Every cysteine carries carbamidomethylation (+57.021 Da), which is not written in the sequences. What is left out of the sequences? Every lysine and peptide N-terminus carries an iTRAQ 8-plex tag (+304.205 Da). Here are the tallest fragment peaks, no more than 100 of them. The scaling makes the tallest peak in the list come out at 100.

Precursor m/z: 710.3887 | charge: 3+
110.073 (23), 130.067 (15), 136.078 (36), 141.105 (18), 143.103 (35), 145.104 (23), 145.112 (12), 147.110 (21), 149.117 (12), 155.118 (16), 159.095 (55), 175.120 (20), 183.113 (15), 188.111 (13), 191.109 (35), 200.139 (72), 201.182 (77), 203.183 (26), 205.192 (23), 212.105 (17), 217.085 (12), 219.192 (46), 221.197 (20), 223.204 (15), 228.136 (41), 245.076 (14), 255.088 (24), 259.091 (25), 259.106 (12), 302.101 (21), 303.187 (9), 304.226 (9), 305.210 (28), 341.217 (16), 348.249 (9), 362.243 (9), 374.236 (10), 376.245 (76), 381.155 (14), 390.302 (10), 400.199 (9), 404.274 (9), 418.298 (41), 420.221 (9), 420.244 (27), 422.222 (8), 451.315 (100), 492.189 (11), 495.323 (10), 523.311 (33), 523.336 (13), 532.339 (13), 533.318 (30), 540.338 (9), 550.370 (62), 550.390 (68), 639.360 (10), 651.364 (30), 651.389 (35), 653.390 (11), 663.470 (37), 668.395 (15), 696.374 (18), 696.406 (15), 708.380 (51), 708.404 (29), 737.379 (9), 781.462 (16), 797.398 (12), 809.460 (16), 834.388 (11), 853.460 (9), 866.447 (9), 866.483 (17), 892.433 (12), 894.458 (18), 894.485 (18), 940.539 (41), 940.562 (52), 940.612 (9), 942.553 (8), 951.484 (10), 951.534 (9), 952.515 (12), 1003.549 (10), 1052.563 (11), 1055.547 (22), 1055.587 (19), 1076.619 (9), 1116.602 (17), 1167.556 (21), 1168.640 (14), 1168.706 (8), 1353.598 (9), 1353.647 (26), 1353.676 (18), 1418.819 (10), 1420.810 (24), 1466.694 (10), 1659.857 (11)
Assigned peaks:
451.315 y1
550.390 y2
663.470 y3
376.245 b1
523.311 b2
651.389 b3
708.404 b4
894.485 b5
951.484 b6
1052.563 b7
1167.556 b8
1353.647 b10
1466.694 b11
348.249 a1
495.323 a2
866.483 a5
Interpretation: AFQGWGTDEGLIVK - secure, 99%
PTMs: only the fixed ones
Formula: C84[13C]14H153N23[15N]2O27
Calculated mass: 2128.1778 Da
Error: -15.7 ppm
Matched intensity: 23%
Bonds covered: 12 of 13
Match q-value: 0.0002
Neutral mass: 2128.144 Da

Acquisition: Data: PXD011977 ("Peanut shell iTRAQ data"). The biological source of the sample is Arachis hypogaea. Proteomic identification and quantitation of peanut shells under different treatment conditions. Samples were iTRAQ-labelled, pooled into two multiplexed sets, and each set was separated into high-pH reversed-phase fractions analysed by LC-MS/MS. Recorded for this sample: run type: fraction series; material: shell; extract: high-pH reversed-phase peptide fraction; itraq channels: mixed treatment conditions. For digestion, trypsin was used. Instrument = TripleTOF 5600.